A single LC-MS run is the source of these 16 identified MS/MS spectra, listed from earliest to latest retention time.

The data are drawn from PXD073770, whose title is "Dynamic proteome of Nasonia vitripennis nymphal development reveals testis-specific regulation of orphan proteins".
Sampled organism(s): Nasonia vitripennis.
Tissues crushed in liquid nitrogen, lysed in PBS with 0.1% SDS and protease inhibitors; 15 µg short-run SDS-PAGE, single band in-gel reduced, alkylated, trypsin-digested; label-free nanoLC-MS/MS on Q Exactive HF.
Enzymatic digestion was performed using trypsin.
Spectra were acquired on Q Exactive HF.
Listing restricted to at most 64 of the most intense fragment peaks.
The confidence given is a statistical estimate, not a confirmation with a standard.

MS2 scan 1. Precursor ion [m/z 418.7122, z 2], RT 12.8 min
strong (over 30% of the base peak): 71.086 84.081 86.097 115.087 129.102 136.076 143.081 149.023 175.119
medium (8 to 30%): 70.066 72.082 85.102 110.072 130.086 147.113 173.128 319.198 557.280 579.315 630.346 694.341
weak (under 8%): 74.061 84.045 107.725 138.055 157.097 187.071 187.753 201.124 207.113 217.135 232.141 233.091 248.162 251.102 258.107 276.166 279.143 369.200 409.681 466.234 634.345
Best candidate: AADLM[+15.9949]ATK
Confidence: confident, 99%
Ions assigned:
115.087 → a2
129.102 → y1-H2O
143.081 → b2
84.081 → immonium K-NH3
86.097 → immonium L/I
147.113 → y1
579.315 → y5
130.086 → y1-NH3
319.198 → y3
694.341 → y6
630.346 → y6-CH4SO
466.234 → y4
258.107 → b3
248.162 → y2
74.061 → immonium T

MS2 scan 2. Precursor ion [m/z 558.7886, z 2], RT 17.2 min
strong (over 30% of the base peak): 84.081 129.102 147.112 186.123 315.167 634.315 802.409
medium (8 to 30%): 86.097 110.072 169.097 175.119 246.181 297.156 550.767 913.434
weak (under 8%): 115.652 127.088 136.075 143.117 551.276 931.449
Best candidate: GKEPAPDFQK
Confidence: probable, 90%
Ions assigned:
129.102 → y1-H2O
802.409 → y7
186.123 → b2
315.167 → b3
84.081 → immonium K-NH3
147.112 → y1
634.315 → y5
297.156 → b3-H2O
169.097 → b2-NH3
913.434 → y8-H2O
931.449 → y8

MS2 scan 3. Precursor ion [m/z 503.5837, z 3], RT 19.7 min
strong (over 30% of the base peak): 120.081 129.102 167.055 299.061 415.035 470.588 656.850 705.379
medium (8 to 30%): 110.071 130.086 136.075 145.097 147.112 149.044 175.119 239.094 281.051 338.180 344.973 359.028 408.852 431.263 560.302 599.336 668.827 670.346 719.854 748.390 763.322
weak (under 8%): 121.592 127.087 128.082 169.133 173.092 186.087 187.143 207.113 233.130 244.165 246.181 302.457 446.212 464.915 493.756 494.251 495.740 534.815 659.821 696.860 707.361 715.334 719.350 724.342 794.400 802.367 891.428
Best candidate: ATQREESFEGQVK
Confidence: confident, 99%
Ions assigned:
129.102 → y1-H2O
120.081 → immonium F
147.112 → y1
431.263 → y4
668.827 → y11(2+)
145.097 → a2
560.302 → y5
130.086 → y1-NH3
719.854 → y12(2+) 13C
719.350 → y12(2+)
173.092 → b2
246.181 → y2
659.821 → y11-H2O(2+)
715.334 → b6
802.367 → b7
794.400 → y7

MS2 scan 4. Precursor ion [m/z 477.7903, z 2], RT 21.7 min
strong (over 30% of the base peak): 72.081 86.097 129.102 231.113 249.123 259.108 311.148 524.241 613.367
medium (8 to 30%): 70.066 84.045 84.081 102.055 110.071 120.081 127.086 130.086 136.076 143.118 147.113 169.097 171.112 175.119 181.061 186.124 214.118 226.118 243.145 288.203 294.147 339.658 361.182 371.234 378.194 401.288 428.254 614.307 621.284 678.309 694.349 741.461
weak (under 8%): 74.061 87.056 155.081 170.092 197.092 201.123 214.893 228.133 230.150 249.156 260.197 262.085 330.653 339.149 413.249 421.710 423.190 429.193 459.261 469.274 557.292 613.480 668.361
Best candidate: VNKPDIIR
Confidence: confident, 99%
Ions assigned:
613.367 → y5
72.081 → immonium V
86.097 → immonium L/I
84.081 → immonium K-NH3
70.066 → immonium P
175.119 → y1
371.234 → y6(2+)
401.288 → y3
214.118 → b2
741.461 → y6
428.254 → y7(2+)
288.203 → y2
186.124 → a2
469.274 → precursor-NH3(2+)
87.056 → immonium N
197.092 → b2-NH3

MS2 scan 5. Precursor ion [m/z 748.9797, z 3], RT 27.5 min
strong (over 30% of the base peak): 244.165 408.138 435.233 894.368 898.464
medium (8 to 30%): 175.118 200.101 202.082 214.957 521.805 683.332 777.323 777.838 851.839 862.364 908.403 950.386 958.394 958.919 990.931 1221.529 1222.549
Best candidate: SNQQSM[+15.9949]C[+57.0215]ETNLRDDDYPR
Confidence: probable, 90%
Ions assigned:
435.233 → y3
894.368 → y14(2+)
862.364 → y14-CH4SO(2+)
202.082 → b2
958.394 → y15(2+)
175.118 → y1

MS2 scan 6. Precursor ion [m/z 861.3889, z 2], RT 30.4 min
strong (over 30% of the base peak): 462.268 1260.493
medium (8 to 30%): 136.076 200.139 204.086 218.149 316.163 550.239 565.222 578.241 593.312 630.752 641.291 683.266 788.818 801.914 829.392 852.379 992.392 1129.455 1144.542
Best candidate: GYGYHGYGHHMPFAK
Confidence: probable, 90%
Ions assigned:
462.268 → y4
1260.493 → b11
1144.542 → y10
578.241 → b5
1129.455 → b10
992.392 → b9
218.149 → y2
593.312 → y5
316.163 → int PFA
550.239 → a5
852.379 → precursor-H2O(2+)
200.139 → y2-H2O
641.291 → y11(2+)
630.752 → b11(2+)
136.076 → immonium Y

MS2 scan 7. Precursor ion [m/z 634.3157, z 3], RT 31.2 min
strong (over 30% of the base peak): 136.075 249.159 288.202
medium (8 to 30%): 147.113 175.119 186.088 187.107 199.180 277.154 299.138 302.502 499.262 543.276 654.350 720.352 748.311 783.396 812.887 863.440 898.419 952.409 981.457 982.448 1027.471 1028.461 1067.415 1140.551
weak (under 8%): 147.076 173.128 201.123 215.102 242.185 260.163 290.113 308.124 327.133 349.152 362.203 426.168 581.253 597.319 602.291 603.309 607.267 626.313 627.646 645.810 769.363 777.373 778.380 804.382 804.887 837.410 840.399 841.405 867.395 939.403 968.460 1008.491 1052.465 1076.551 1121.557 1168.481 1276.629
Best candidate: YLANYAENVNHIHSQK
Confidence: confident, 99%
Ions assigned:
136.075 → immonium Y
249.159 → a2
812.887 → y14(2+)
147.113 → y1
277.154 → b2
720.352 → y12(2+)
863.440 → y7
499.262 → y4
362.203 → y3
1076.551 → y9
804.887 → b14-H2O(2+)
804.382 → y14-NH3(2+)
1276.629 → y11
603.309 → y10(2+)
939.403 → b8
349.152 → int ANY
777.373 → y13(2+)
Likely co-fragmented peptide: KLEDEGPPDLR/2 at m/z 634.83, with y1 175.119, b2 242.185, y2 288.202, y6 654.350, y7 783.396, y8 898.419, y9 1027.471, y10 1140.551

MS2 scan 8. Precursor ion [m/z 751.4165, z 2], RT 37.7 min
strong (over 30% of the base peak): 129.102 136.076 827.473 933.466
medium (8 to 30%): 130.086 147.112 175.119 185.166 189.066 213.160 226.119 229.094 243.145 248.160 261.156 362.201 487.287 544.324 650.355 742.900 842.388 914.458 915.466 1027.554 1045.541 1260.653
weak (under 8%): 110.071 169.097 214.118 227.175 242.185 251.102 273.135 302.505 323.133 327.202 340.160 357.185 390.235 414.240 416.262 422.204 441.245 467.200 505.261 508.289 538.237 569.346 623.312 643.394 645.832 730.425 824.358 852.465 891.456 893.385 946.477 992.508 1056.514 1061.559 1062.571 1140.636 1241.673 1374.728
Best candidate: KLSQVENDLITNK
Confidence: confident, 99%
Ions assigned:
129.102 → y1-H2O
362.201 → y3
147.112 → y1
261.156 → y2
1260.653 → y11
742.900 → precursor-NH3(2+)
1027.554 → b9
243.145 → y2-H2O
130.086 → y1-NH3
915.466 → b8 13C
1045.541 → y9
914.458 → b8
1140.636 → b10
946.477 → y8
1241.673 → b11
242.185 → b2
505.261 → b9-H2O(2+)

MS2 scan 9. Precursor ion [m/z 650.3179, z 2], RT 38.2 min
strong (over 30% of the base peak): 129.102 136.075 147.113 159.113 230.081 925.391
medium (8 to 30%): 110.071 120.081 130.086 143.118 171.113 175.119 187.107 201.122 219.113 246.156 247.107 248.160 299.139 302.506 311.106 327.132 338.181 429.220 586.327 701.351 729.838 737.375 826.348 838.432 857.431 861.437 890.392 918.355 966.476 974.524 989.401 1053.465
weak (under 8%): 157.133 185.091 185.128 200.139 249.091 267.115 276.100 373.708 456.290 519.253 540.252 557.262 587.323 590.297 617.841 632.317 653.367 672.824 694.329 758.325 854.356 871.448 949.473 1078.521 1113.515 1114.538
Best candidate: SVM[+15.9949]QTFENTVK
Confidence: confident, 98%
Ions assigned:
129.102 → y1-H2O
159.113 → a2
147.113 → y1
838.432 → y7
120.081 → immonium F
130.086 → y1-NH3
737.375 → y6
187.107 → b2
966.476 → y8
557.262 → y9(2+)
949.473 → y8-NH3
1113.515 → y9

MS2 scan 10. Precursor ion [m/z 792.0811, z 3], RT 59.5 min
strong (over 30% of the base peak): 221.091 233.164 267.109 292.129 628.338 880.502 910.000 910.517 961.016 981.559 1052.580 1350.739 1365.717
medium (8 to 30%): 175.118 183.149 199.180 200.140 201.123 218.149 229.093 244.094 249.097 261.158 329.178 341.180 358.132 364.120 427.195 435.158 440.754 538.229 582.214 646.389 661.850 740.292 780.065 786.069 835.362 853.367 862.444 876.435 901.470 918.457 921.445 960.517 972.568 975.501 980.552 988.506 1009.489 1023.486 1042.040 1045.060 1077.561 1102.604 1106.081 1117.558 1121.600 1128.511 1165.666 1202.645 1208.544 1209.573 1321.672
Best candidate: YGAYTPDKIYTEQDIKEIVK
Confidence: probable, 90%
Ions assigned:
221.091 → b2
910.000 → y15(2+)
292.129 → b3
1365.717 → y11
961.016 → y16(2+) 13C
786.069 → precursor-H2O(3+)
960.517 → y16(2+)
1077.561 → y18(2+)
1042.040 → y17(2+)
1009.489 → b9
341.180 → int PDK
1202.645 → y10
901.470 → y15-NH3(2+)
972.568 → y8
1106.081 → y19(2+)
538.229 → b5-H2O
Likely co-fragmented peptide: EHDAETGIGIGGAIATPHGTISLR/3 at m/z 791.74, with y1 175.118, b2 267.109, b5 582.214, y6 646.389, b8 853.367, y10 1052.580, y11 1165.666, b13 1208.544, y14 1350.739

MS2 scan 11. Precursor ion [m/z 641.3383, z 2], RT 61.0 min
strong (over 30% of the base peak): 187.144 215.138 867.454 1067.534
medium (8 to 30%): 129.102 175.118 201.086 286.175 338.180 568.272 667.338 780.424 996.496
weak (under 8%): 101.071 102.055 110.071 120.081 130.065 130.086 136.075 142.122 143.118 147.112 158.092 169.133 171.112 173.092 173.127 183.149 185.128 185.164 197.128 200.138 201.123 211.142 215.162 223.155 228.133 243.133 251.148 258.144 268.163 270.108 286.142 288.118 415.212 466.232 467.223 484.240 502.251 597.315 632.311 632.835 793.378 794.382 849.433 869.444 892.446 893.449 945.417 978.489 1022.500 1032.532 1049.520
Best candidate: TLAESLVTEYR
Confidence: confident, 99%
Ions assigned:
187.144 → a2
1067.534 → y9
215.138 → b2
867.454 → y7
667.338 → y5
996.496 → y8
568.272 → y4
780.424 → y6
286.175 → b3
338.180 → y2
175.118 → y1
201.086 → int AE
136.075 → immonium Y
288.118 → int AES
185.128 → int LA
201.123 → int SL
173.092 → int AE-CO
978.489 → y8-H2O
102.055 → immonium E
467.223 → y3
1049.520 → y9-H2O
173.127 → int SL-CO
484.240 → b5-H2O
270.108 → int AES-H2O
197.128 → b2-H2O
158.092 → y1-NH3
502.251 → b5
268.163 → b3-H2O

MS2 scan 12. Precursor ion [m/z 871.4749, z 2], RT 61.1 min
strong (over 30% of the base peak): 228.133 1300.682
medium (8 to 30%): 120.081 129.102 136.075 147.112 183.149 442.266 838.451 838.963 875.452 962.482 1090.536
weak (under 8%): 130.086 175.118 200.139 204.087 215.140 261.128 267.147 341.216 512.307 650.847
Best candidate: LNITPIQSPSVSVSGSR
Confidence: probable, 90%
Ions assigned:
1300.682 → y13
228.133 → b2
962.482 → y10
1090.536 → y11
875.452 → y9
442.266 → b4
200.139 → a2
175.118 → y1
341.216 → b3
650.847 → y13(2+)
215.140 → int IT

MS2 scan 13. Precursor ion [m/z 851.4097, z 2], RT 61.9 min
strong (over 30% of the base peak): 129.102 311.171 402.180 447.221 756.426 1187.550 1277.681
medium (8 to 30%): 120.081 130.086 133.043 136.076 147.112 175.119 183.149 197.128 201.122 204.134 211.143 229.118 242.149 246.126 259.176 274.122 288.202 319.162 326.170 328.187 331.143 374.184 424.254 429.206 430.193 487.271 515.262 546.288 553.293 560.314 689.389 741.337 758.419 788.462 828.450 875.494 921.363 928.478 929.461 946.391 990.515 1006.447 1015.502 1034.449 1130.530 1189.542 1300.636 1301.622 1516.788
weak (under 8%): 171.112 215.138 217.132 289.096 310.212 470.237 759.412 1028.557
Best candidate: AGLC[+57.0215]IGDSGDPLVQDGK
Confidence: confident, 99%
Ions assigned:
1187.550 → y12
756.426 → y7
402.180 → b4
447.221 → y4
129.102 → y1-H2O
1300.636 → y13
133.043 → immonium C(cam)
1015.502 → y10
246.126 → int LC[+57.0215]-CO
319.162 → y3
430.193 → y4-NH3
204.134 → y2
546.288 → y5
1130.530 → y11
487.271 → a5
242.149 → b3
274.122 → int LC[+57.0215]
928.478 → y9
326.170 → int DPL
374.184 → a4
147.112 → y1
331.143 → int GLC[+57.0215]
429.206 → y4-H2O
130.086 → y1-NH3
515.262 → b5
946.391 → b10
553.293 → int PLVQD
183.149 → int PL-CO
211.143 → int PL
310.212 → int PLV
171.112 → int GL

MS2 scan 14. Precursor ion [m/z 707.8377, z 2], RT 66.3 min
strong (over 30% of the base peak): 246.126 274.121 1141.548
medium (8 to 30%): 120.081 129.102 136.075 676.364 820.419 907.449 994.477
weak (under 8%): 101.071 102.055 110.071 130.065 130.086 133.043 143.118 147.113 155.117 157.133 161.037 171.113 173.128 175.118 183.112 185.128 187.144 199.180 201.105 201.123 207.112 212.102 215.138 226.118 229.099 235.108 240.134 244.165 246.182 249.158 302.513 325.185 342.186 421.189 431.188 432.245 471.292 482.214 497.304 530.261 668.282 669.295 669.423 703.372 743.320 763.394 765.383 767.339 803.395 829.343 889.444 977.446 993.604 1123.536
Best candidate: C[+57.0215]IFSSGSPFGEVK
Confidence: confident, 99%
Ions assigned:
246.126 → a2
1141.548 → y11
274.121 → b2
994.477 → y10
120.081 → immonium F
129.102 → y1-H2O
676.364 → y6
907.449 → y9
820.419 → y8
147.113 → y1
421.189 → b3
133.043 → a1
432.245 → y4
431.188 → int PFGE
1123.536 → y11-H2O
130.086 → y1-NH3
102.055 → immonium E
763.394 → y7
246.182 → y2
889.444 → y9-H2O
207.112 → int FS-CO
977.446 → y10-NH3
803.395 → y8-NH3
235.108 → int FS
530.261 → int PFGEV

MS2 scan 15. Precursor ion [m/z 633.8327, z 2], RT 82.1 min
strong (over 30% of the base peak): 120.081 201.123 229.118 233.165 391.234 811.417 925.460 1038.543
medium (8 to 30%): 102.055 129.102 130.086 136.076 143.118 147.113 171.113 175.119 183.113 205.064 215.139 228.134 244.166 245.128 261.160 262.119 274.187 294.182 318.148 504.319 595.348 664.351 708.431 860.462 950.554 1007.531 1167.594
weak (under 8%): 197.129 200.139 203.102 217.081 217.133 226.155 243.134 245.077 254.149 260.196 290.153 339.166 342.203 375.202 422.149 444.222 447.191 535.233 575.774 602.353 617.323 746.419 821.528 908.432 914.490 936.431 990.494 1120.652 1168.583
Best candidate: VELNFC[+57.0215]LPFK
Confidence: confident, 99%
Ions assigned:
229.118 → b2
201.123 → a2
391.234 → y3
120.081 → immonium F
1038.543 → y8
925.460 → y7
811.417 → y6
147.113 → y1
664.351 → y5
504.319 → y4
129.102 → y1-H2O
102.055 → immonium E
228.134 → int LN
215.139 → int EL-CO
130.086 → y1-NH3
294.182 → y2
245.128 → int PF
262.119 → int NF
1167.594 → y9
342.203 → b3
217.133 → int PF-CO
535.233 → int LNFC[+57.0215]
375.202 → int LNF
422.149 → int NFC[+57.0215]
200.139 → int LN-CO
908.432 → y7-NH3
243.134 → int EL
Likely co-fragmented peptide: M[+15.9949]GIEILSFTIK/2 at m/z 634.35, with b2 205.064, y2 260.196, b3 318.148, b4 447.191, y5 595.348, y6 708.431, y8 950.554

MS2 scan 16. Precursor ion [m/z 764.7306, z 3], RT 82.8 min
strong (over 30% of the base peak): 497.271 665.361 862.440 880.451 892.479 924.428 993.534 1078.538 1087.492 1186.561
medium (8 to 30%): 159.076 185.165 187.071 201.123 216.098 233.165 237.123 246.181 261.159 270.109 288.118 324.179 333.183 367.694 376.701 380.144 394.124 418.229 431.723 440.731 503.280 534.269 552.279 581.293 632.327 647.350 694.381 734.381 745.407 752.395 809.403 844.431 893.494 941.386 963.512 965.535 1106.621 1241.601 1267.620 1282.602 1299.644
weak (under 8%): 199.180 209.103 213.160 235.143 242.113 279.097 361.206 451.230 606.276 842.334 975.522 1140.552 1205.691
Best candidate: HALETLSQLIVYDDLYGDVK
Confidence: confident, 99%
Ions assigned:
880.451 → b8
1087.492 → y9
993.534 → b9
1186.561 → y10
924.428 → y8
862.440 → b8-H2O
665.361 → b6
497.271 → b9(2+)
581.293 → y5
1299.644 → y11
809.403 → y7
552.279 → b5
246.181 → y2
1106.621 → b10
418.229 → y4
431.723 → b8-H2O(2+)
694.381 → y6
734.381 → b7-H2O
333.183 → b6(2+)
216.098 → int SQ
367.694 → b7-H2O(2+)
752.395 → b7
534.269 → b5-H2O
394.124 → int YDD
376.701 → b7(2+)
647.350 → b6-H2O
185.165 → int IV-CO
440.731 → b8(2+)
965.535 → a9
324.179 → b6-H2O(2+)
201.123 → int LS
361.206 → y3
451.230 → b4
1205.691 → b11
209.103 → b2
213.160 → int IV
975.522 → b9-H2O
279.097 → int YD
Likely co-fragmented peptide: DATYDAFLEDLQK/2 at m/z 764.86, with b2 187.071, b3 288.118, y4 503.280, y5 632.327, y6 745.407, y7 892.479, y8 963.512, y9 1078.538, y10 1241.601